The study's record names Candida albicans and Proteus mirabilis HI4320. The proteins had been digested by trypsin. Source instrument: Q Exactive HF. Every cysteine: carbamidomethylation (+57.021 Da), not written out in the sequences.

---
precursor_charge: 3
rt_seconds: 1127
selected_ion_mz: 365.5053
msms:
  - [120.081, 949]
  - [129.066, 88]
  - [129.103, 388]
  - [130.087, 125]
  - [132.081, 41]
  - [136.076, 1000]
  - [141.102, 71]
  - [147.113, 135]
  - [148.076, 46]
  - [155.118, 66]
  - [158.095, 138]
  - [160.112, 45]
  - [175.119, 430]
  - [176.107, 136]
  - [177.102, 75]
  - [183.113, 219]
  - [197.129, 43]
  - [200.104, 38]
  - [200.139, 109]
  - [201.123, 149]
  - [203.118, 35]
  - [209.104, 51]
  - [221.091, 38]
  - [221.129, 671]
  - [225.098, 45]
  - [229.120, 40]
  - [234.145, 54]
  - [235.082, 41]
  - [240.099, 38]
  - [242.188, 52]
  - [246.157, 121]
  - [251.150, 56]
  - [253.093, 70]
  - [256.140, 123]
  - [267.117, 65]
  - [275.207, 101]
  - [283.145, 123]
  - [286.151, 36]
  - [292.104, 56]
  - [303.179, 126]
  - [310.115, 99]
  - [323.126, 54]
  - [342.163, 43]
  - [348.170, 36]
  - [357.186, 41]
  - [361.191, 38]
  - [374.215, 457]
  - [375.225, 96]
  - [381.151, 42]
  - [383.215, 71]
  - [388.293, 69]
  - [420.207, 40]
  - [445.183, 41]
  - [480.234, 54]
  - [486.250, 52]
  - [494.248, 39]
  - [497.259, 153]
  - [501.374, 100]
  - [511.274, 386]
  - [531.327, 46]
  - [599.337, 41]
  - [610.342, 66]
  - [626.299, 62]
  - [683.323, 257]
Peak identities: y1 +R (175.119), y2 +Q (303.179), y3 +A (374.215), y4 +H (511.274), y4^2 (256.140), y5 +D (626.299), y6 +G (683.323), y6^2 (342.163), y1-NH3 (158.095), y2-NH3 (286.151), y3-NH3 (357.186), y4-NH3 (494.248), a2 (221.129), internal AQ (200.104), internal HA (209.104), internal YG (221.091), internal DH-CO (225.098), internal DH (253.093), internal GDH (310.115), internal GDHA (381.151), Imm-F (120.081), Imm-Y (136.076)
Top hit: TFYGDHAQR
Estimated probability: 99%
Precursor mass error: -0.0 ppm
Explained intensity: 60%
Bonds covered: 6 of 8
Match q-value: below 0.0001
Source protein: Formate dehydrogenase-O, major subunit (fdoG, B4F0S4)
Residues: 510-518
Taxon: Proteus mirabilis
Residues the ladder does not order: T1-Y3